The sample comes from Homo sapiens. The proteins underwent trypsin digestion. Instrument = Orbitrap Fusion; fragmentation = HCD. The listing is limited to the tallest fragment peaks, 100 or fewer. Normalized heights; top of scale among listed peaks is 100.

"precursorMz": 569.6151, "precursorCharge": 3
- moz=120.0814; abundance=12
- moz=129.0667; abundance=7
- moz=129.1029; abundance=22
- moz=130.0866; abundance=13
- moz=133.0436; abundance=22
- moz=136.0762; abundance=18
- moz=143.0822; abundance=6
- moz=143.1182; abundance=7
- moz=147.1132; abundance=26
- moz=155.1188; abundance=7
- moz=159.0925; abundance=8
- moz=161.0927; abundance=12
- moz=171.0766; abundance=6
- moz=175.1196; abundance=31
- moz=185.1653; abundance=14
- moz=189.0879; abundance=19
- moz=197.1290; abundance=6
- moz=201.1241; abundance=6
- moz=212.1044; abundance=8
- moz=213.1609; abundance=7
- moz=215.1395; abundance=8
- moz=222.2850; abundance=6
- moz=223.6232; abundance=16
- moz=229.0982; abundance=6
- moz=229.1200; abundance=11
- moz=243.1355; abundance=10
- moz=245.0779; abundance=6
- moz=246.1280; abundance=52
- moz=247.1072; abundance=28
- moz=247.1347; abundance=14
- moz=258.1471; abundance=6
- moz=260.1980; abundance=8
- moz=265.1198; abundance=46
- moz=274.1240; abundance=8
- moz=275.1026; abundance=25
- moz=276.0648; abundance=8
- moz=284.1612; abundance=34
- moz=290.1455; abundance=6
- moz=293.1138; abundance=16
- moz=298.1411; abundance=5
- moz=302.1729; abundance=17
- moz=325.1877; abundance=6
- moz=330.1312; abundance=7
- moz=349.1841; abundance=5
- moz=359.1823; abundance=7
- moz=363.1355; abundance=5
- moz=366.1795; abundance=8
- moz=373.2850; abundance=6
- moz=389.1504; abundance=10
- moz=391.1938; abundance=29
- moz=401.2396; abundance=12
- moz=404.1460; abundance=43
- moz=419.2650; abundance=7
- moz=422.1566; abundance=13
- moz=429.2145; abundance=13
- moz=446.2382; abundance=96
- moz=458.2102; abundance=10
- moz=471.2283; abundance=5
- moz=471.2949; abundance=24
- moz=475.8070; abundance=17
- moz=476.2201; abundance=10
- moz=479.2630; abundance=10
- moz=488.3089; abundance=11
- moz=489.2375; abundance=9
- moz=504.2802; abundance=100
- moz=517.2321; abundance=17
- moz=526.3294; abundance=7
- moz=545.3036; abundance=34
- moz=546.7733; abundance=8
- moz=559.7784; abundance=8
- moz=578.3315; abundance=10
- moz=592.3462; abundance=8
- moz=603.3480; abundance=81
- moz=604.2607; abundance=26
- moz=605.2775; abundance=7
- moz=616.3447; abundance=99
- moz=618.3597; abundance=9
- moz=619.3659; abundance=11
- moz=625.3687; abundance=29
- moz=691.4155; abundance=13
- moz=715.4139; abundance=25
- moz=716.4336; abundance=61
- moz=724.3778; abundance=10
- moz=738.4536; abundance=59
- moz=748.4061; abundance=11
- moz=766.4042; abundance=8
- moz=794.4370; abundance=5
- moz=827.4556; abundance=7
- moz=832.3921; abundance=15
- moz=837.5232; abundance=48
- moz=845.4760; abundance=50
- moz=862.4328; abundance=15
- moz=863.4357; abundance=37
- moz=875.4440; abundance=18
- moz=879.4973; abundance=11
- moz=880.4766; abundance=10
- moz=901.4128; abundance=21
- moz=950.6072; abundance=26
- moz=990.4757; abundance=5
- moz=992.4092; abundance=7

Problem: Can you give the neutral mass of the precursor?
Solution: 1705.823 Da, i.e. (m/z − 1.00728) × 3.

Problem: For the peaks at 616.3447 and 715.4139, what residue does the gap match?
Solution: Peak-to-peak difference 99.0692; matches valine (V), residue mass 99.0684.

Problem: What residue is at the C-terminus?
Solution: R, arginine.

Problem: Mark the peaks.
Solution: 175.1196 is y1, 349.1841 is y3, 446.2382 is y4, 223.6232 is y4++, 545.3036 is y5, 616.3447 is y6, 715.4139 is y7, 875.4440 is y8, 990.4757 is y9, 363.1355 is b3, 476.2201 is b4, 832.3921 is b7, 429.2145 is y4-NH3, 212.1044 is b2-CH4SO, 458.2102 is b4-H2O, 284.1612 is internal VPS, 389.1504 is internal LDC(+57.02), 133.0436 is immonium C(cam)

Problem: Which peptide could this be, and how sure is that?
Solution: M(+15.99)QSLQLDC(+57.02)VAVPSSR
How sure: 99%
Probably co-isolated: STLVLHDLLK, 2+, precursor 569.85. Ions: 147.1132 is y1, 189.0879 is b2, 260.1980 is y2, 302.1729 is b3, 373.2850 is y3, 401.2396 is b4, 488.3089 is y4, 625.3687 is y5, 738.4536 is y6, 837.5232 is y7, 879.4973 is b8, 950.6072 is y8